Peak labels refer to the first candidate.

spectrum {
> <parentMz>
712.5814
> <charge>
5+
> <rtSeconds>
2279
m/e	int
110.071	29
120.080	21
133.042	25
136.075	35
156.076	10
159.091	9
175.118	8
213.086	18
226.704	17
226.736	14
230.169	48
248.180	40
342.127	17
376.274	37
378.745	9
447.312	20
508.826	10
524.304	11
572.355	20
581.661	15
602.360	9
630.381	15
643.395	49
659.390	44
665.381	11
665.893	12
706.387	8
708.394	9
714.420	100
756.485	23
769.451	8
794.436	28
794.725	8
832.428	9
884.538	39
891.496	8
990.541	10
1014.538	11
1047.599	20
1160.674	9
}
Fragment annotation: y1 = 376.274, y4 = 659.390, y5 2+ = 508.826, y7 2+ = 630.381, y8 2+ = 665.893, y9 2+ = 714.420, y10 2+ = 794.436, y14 2+ = 1014.538, b3 = 572.355, b4 = 643.395, b5 = 756.485, b6 = 884.538, b7 = 1047.599, b8 = 1160.674, PD internal = 213.086, PDE internal = 342.127, PAGWK[+229.1629] internal = 769.451, immonium C(cam) = 133.042, immonium Y = 136.075, immonium W = 159.091, tag ion = 230.169
Leading candidate: [+229.1629]-TLQALQYIQENPDEVC[+57.0215]PAGWK[+229.1629]PGEK[+229.1629]
P(correct): 99%
PTMs: a TMT 6/10/11-plex tag on the N-terminus, carbamidomethylation on C16, a TMT 6/10/11-plex tag on K21 and a TMT 6/10/11-plex tag on K25 | Chemical formula: C151[13C]12H255N36[15N]3O47S | Calculated mass: 3557.8797 Da | Mass error: -2.5 ppm | Explained intensity: 68% | Protein: 2-Cys peroxiredoxin BAS1, chloroplastic (BAS1, Q96291) | Position in protein: 226-250 | Taxon: Arabidopsis thaliana | Neutral mass: 3557.871 Da | Order not fixed by the main ion series: T1-Q3, Q9-N11, P12-V15, G19-W20, P22-E24

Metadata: This sample is of Arabidopsis thaliana origin. Experimental condition: material: whole seedlings. Proteolysis: trypsin. The mass spectrometer used was Q Exactive, with HCD as the fragmentation method.